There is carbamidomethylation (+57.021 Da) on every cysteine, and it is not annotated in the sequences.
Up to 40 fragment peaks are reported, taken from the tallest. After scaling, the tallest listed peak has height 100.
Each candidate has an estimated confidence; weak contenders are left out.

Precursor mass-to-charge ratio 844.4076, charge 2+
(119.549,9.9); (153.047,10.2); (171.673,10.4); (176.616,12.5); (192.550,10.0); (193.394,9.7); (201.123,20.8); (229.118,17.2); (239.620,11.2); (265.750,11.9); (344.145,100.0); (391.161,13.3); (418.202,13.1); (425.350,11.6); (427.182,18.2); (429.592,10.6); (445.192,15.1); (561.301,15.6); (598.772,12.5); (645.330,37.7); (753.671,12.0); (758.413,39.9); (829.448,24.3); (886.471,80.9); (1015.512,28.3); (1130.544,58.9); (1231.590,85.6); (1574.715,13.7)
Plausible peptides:
1. IDDLTDEGALNINER - 99%
Mods: none
Elemental formula: C69H114N20O29
Theoretical neutral mass: 1686.8061 Da
Mass error: -3.2 ppm
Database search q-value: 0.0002
Source protein: SEC24 homolog A, COPII coat complex component (SEC24A, A0A671Y1X2)
Position in protein: 1014-1028
Taxon: Sparus aurata
Measured neutral mass: 1686.801 Da
Residues the ladder does not order: N11-I12, N13-R15
Peak annotations:
(119.549,9.9) ?; (153.047,10.2) ?; (171.673,10.4) ?; (176.616,12.5) ?; (192.550,10.0) ?; (193.394,9.7) ?; (201.123,20.8) a2; (229.118,17.2) b2; (239.620,11.2) ?; (265.750,11.9) ?; (344.145,100.0) b3; (391.161,13.3) ?; (418.202,13.1) y3; (425.350,11.6) ?; (427.182,18.2) ?; (429.592,10.6) ?; (445.192,15.1) internal DDLT; (561.301,15.6) ?; (598.772,12.5) ?; (645.330,37.7) y5; (753.671,12.0) ?; (758.413,39.9) y6; (829.448,24.3) y7; (886.471,80.9) y8; (1015.512,28.3) y9; (1130.544,58.9) y10; (1231.590,85.6) y11; (1574.715,13.7) y14

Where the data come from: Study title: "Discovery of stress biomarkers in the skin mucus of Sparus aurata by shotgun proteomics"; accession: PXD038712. Sample species: Sparus aurata. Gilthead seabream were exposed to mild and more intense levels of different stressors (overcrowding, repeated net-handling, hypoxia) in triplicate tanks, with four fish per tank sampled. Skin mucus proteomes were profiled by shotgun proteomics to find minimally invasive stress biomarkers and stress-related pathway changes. Sample details: material: skin mucus; treatment: hypoxia. The digesting enzyme was trypsin. The data come from Q Exactive.